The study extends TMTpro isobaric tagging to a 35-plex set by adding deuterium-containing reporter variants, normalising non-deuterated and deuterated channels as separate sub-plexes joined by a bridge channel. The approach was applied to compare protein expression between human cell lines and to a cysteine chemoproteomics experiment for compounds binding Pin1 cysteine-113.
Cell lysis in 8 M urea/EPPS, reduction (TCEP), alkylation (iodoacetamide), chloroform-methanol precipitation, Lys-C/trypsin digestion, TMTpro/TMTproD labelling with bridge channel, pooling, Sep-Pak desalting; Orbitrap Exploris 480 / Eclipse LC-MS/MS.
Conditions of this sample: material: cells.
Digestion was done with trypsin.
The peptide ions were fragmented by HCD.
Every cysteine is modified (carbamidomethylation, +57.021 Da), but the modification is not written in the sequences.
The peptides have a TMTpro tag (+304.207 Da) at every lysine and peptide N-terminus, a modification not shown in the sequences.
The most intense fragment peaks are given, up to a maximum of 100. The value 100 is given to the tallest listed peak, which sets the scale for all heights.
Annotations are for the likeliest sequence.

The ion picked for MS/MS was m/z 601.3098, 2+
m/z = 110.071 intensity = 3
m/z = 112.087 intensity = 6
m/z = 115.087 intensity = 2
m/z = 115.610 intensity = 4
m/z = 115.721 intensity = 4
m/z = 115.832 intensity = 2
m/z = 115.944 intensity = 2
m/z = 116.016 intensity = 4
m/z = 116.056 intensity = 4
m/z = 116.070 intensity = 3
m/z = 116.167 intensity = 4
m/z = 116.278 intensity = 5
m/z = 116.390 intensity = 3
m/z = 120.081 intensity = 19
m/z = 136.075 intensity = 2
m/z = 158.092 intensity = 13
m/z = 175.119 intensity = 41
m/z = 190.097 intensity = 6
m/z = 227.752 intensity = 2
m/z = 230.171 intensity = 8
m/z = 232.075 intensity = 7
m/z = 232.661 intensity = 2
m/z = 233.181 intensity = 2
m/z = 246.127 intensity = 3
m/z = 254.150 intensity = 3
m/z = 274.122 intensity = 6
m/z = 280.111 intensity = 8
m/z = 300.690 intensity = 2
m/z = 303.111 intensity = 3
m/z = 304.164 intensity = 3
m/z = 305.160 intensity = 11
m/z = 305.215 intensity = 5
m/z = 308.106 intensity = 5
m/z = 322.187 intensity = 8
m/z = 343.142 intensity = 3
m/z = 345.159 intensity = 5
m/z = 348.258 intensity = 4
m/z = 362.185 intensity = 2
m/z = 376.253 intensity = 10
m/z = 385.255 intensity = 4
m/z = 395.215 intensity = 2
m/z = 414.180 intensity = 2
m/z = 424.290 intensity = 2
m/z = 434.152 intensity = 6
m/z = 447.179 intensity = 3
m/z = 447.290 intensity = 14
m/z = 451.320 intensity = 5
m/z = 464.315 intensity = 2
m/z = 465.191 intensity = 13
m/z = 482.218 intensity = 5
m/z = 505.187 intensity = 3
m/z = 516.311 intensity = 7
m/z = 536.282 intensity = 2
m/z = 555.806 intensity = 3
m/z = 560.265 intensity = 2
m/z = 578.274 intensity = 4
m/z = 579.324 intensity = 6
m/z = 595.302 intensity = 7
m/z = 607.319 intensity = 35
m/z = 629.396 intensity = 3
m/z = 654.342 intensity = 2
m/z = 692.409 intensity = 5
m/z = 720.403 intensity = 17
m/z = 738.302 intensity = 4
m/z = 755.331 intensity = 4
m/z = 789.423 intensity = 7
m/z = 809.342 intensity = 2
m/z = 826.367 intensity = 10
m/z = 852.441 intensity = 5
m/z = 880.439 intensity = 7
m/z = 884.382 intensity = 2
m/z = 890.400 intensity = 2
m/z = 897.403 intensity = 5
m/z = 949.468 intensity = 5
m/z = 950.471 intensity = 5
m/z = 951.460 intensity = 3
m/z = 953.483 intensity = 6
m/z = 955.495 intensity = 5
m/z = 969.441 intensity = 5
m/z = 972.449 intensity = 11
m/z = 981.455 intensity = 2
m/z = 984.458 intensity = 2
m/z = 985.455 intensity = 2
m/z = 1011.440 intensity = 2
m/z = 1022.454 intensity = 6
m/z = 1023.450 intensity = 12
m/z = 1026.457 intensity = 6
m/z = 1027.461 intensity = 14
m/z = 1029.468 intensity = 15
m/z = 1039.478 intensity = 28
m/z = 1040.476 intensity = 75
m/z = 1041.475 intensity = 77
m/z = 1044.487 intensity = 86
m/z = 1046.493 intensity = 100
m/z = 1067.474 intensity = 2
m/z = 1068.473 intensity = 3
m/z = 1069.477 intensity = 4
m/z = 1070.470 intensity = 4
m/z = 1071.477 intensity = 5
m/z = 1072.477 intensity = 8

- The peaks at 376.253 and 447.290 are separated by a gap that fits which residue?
  Measured gap 71.037 versus residue mass 71.037: a match to alanine (A).

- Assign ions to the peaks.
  {"Imm-R-NH3": 112.087, "Imm-F": 120.081, "y_1-NH3": 158.092, "y_1": 175.119, "y_2-NH3": 305.160, "whole tag": 305.215, "y_2": 322.187, "int ACL": 345.159, "a_1": 348.258, "b_1": 376.253, "int CLC": 434.152, "b_2": 447.290, "y_3-NH3": 465.191, "y_3": 482.218, "int ACLC": 505.187, "y_4-NH3": 578.274, "a_3": 579.324, "y_4": 595.302, "b_3": 607.319, "a_4": 692.409, "b_4": 720.403, "y_5-NH3": 738.302, "y_5": 755.331, "y_6-NH3": 809.342, "y_6": 826.367, "a_5": 852.441, "b_5": 880.439}

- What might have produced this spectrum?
  * AACLCFR - very high, 99%

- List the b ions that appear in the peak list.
  b1, b2, b3, b4 and b5.